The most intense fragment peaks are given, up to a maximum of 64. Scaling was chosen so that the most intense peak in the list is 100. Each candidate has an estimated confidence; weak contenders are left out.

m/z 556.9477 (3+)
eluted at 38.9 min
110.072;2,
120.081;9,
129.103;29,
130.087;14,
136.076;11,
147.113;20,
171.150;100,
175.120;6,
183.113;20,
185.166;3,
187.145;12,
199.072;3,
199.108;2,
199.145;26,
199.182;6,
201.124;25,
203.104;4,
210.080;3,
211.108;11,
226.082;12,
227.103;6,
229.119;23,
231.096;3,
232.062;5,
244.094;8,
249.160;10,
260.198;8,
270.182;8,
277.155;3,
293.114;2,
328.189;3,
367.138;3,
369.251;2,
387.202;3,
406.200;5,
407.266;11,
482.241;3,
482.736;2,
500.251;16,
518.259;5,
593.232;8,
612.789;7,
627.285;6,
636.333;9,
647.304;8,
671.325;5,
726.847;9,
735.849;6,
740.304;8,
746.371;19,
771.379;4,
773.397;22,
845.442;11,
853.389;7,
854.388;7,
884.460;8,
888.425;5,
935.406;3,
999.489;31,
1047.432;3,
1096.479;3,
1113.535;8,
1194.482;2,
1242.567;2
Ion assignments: 147.11 [y1 +K], 260.20 [y2 +L], 407.27 [y3 +F], 636.33 [y5 +ND], 773.40 [y6 +H], 387.20 [y6^2], 999.49 [y8 +PE], 500.25 [y8^2], 1113.54 [y9 +N], 671.33 [y11^2 +VE], 735.85 [y12^2 +E], 199.15 [b2 +VV], 328.19 [b3 +E], 129.10 [y1-H2O], 130.09 [y1-NH3], 612.79 [y10-H2O^2], 726.85 [y12-H2O^2], 171.15 [a2], 199.11 [PE-CO internal], 201.12 [VE-CO internal], 211.11 [VE-H2O internal], 226.08 [EN-H2O internal], 227.10 [PE internal], 229.12 [VE internal], 244.09 [EN internal], 367.14 [HND internal], 593.23 [PEHND internal], 740.30 [PEHNDF internal], 110.07 [immonium H], 120.08 [immonium F]
Rank 1: VVEVENPEHNDFLK
ID confidence: 0.99
Mods: none
Formula: C74H113N19O25
Calculated monoisotopic mass: 1667.8155 Da
Mass error: +3.5 ppm
Share of listed intensity explained: 68%
Bond coverage: 9 of 13
From protein: Septin-2 (SEPTIN2, Q15019)
Protein positions: 262-275
Organism: Homo sapiens
Precursor neutral mass: 1667.821 Da

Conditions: Biological source: Homo sapiens. MS/MS fragmentation: HCD.